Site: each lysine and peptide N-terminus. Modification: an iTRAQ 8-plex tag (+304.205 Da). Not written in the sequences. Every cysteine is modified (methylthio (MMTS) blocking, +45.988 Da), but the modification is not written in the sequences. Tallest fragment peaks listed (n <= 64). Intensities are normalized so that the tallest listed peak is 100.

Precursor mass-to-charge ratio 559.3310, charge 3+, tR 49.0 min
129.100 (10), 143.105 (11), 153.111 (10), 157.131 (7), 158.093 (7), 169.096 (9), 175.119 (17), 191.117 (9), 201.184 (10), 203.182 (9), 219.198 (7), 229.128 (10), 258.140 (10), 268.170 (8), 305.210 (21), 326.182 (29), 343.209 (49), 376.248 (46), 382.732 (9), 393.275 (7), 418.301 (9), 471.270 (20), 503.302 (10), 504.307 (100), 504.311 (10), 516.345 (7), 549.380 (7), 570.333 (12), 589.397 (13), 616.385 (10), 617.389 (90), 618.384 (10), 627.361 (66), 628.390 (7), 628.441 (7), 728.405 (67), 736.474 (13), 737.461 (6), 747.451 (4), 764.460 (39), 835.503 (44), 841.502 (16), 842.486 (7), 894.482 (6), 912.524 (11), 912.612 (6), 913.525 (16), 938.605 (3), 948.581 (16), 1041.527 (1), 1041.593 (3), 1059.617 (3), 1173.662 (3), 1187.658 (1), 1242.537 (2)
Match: AQLFALTGVQPAR [very high]
Mods: only the fixed ones
Formula: C69[13C]7H126N21[15N]O20
Error: -0.7 ppm
Intensity explained: 73%
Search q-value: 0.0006
Source protein: Ubiquitin carboxyl-terminal hydrolase 14 (USP14, P54578)
Protein positions: 31-43
Neutral mass: 1674.971 Da
Residues whose order the peaks leave open: P11-A12
Fragment annotation: y(1)-NH3 at 158.09, PA internal at 169.10, y(1) at 175.12, y(2)-NH3 at 229.13, tag ion at 305.21, y(3)-NH3 at 326.18, y(3) at 343.21, b(1) at 376.25, y(4) at 471.27, b(2) at 504.31, y(5) at 570.33, a(3) at 589.40, b(3) at 617.39, y(6) at 627.36, y(7) at 728.41, b(4) at 764.46, b(5) at 835.50, y(8) at 841.50, y(9) at 912.52, b(6) at 948.58, y(10)-H2O at 1041.59

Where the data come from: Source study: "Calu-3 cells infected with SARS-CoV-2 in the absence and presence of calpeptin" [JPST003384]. The sample originates from Homo sapiens. Recorded for this sample: strain: Calu-3; material: cells. Enzyme used for proteolysis: trypsin. Instrument | TripleTOF 5600.